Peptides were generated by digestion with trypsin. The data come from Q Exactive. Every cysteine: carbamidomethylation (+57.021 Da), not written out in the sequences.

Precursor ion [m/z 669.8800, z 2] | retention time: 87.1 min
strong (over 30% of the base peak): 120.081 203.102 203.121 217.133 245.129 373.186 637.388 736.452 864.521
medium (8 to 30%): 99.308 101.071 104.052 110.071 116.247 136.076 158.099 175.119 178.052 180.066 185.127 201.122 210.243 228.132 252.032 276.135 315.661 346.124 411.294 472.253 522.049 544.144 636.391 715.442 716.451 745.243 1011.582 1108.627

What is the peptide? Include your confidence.
MVPFQVPEILR[Label:13C(6)15N(4)] [0.99]

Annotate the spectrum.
{"101.071": "Imm-Q", "104.052": "Imm-M", "120.081": "Imm-F", "185.127": "y1", "203.121": "a2", "373.186": "internal-PFQ", "411.294": "y3", "472.253": "internal-VPFQ", "637.388": "y5", "736.452": "y6", "864.521": "y7", "1011.582": "y8", "1108.627": "y9"}

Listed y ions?
y1, y3, y5, y6, y7, y8 and y9.

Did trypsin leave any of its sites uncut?
No missed sites.

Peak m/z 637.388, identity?
What appears at m/z 637.388 is y5, namely the last 5 residues (PEILR), charge 1+.